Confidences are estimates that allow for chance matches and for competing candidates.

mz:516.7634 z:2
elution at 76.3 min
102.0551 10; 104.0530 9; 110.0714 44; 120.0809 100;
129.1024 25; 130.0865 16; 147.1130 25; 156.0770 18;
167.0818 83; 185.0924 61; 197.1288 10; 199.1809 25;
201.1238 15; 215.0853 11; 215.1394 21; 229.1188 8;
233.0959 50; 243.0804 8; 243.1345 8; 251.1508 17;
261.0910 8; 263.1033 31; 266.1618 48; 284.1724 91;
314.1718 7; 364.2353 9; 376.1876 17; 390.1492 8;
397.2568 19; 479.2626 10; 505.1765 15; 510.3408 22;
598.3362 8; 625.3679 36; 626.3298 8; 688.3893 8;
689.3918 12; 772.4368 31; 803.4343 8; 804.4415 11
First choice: EMFDLIHK
Certainty: 0.99
Modifications: none
Monoisotopic mass: 1031.5110 Da
Precursor error: +1.2 ppm
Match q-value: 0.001
Organism: Fusobacterium nucleatum
Precursor neutral mass: 1031.512 Da
Marked peaks: y1 147.1130 | y2 284.1724 | y3 397.2568 | y4 510.3408 | y5 625.3679 | y6 772.4368 | b2 261.0910 | y1-H2O 129.1024 | y1-NH3 130.0865 | y2-H2O 266.1618 | b2-H2O 243.0804 | b3-H2O 390.1492 | b4-H2O 505.1765 | a1 102.0551 | a2 233.0959 | int DL-CO 201.1238 | int DL 229.1188 | int IH 251.1508 | int FD 263.1033 | int LIH 364.2353 | int FDL 376.1876 | int DLIH 479.2626 | imm M 104.0530 | imm H 110.0714 | imm F 120.0809

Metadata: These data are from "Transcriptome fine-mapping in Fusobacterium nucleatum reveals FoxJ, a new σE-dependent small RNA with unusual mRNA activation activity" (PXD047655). Species sampled: Fusobacterium nucleatum subsp. nucleatum ATCC 23726. Experimental condition: strain: ATCC 23726; material: cells; genome: NZ_CP028109.1. Proteins were digested with trypsin. Acquired on Orbitrap Fusion with HCD.